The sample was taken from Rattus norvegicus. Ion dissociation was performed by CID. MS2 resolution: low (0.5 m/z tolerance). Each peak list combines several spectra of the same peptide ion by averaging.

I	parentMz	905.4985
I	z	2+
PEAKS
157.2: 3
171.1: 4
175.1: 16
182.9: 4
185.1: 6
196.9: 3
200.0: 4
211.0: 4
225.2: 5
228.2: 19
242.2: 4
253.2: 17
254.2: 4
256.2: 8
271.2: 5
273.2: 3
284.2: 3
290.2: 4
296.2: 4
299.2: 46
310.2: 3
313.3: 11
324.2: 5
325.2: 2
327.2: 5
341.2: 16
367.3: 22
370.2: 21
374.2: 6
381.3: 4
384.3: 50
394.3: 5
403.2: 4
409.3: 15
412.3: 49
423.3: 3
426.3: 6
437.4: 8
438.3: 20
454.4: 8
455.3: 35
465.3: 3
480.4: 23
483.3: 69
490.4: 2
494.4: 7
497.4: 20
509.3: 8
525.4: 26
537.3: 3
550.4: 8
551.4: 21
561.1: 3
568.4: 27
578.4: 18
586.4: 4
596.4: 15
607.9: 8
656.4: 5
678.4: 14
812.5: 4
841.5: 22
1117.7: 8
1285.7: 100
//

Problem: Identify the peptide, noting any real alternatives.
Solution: ALGGILAPIYYGAFIDR, probability 0.99

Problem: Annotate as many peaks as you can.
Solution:
| m/z | ion |
|---|---|
| 175.1 | y1 |
| 185.1 | b2 |
| 225.2 | b3-NH3 |
| 242.2 | b3 |
| 271.2 | a4 |
| 273.2 | y2-NH3 |
| 290.2 | y2 |
| 299.2 | b4 |
| 384.3 | a5 |
| 394.3 | b5-H2O |
| 403.2 | y3 |
| 412.3 | b5 |
| 497.4 | a6 |
| 525.4 | b6 |
| 550.4 | y4 |
| 568.4 | a7 |
| 578.4 | b7-H2O |
| 596.4 | b7 |
| 607.9 | y10++ |
| 678.4 | y6 |
| 841.5 | y7 |
| 1117.7 | y9 |
| 1285.7 | y11 |

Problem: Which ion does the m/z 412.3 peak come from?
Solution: m/z 412.3 is due to b5, that is, the first 5 residues (ALGGI), charge 1+.

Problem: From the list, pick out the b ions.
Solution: b2, b3, b4, b5, b6 and b7.

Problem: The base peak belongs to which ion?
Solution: Peak at m/z 1285.7, assigned y11: the last 11 residues (APIYYGAFIDR), charge 1+.

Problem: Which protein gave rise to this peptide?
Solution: Solute carrier organic anion transporter family member 1B2 (Slco1b2, Q9QZX8), residues 575 to 591.